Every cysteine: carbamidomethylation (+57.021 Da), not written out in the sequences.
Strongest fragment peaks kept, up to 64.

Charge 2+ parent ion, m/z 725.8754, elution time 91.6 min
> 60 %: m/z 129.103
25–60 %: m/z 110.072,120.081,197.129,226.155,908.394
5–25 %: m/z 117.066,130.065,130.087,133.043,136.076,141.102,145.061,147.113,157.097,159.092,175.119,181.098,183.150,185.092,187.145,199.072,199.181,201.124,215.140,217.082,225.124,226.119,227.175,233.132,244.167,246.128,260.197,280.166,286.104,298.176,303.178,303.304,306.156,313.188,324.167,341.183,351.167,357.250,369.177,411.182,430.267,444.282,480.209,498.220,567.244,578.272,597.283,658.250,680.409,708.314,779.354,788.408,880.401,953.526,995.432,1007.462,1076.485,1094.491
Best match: (pyro)-QLGSECLHVSPKI (prob. 99%)
Modified residues: cyclisation to pyroglutamate on the N-terminus
Calculated monoisotopic mass: 1449.7286 Da
Cleavages seen: 9 of 12
Protein match: Acyl-coenzyme A thioesterase 1 (Acot1, O55137)
Taxon: Mus musculus
Neutral mass: 1449.736 Da
Fragment assignments:
| m/z | ion |
|---|---|
| 110.072 | imm(H) |
| 133.043 | imm(C(cam)) |
| 197.129 | a2 |
| 225.124 | b2 |
| 260.197 | y2 |
| 306.156 | int HVS-H2O |
| 313.188 | int SPK |
| 324.167 | int HVS |
| 341.183 | a4 |
| 351.167 | b4-H2O |
| 357.250 | y3 |
| 369.177 | b4 |
| 411.182 | int CLH |
| 444.282 | y4 |
| 480.209 | b5-H2O |
| 498.220 | b5 |
| 658.250 | b6 |
| 680.409 | y6 |
| 880.401 | a8 |
| 908.394 | b8 |
| 953.526 | y8 |
| 1007.462 | b9 |
| 1076.485 | b10-H2O |
| 1094.491 | b10 |

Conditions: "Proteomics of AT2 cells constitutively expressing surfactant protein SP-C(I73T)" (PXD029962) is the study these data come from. This one is from Mus musculus. Experimental condition: strain: C57BL/6J; material: isolated lung alveolar type 2 cells; genotype: wild type (WT/CreERT). Digestion: trypsin. How were the spectra acquired? On Q Exactive HF, using HCD.